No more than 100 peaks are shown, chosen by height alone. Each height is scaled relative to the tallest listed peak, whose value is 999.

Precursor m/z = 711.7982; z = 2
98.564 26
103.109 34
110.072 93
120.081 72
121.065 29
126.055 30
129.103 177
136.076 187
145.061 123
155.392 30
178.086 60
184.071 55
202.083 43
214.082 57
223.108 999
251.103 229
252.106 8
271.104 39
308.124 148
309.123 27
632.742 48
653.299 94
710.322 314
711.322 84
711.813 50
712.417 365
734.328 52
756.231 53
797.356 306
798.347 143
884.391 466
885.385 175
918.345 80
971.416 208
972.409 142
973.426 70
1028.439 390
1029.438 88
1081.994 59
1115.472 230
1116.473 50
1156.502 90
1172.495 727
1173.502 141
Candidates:
1) SYGSGSSSGGYRGGSG [0.90]
Modifications: none; Elemental formula: C56H83N19O25; Calculated monoisotopic mass: 1421.5807 Da; Mass error: +0.8 ppm; Cleavages seen: 7 of 15; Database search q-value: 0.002; Source protein: Keratin, type II cytoskeletal 1 (KRT1, P04264); Protein positions: 577-592; Species: Homo sapiens
What each peak is: 136.076 = imm(Y); 145.061 = y2-H2O; 202.083 = y3-H2O; 223.108 = a2; 251.103 = b2; 252.106 = b2 iso1; 308.124 = b3; 653.299 = y7; 797.356 = y9; 884.391 = y10; 971.416 = y11; 1028.439 = y12; 1029.438 = y12 iso1; 1115.472 = y13; 1116.473 = y13 iso1; 1172.495 = y14; 1173.502 = y14 iso1

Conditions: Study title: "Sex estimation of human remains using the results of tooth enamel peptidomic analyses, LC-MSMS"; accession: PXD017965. Sample source (organism): Homo sapiens. These peptides were analyzed without prior protease digestion. The experiment used Q Exactive as its mass spectrometer.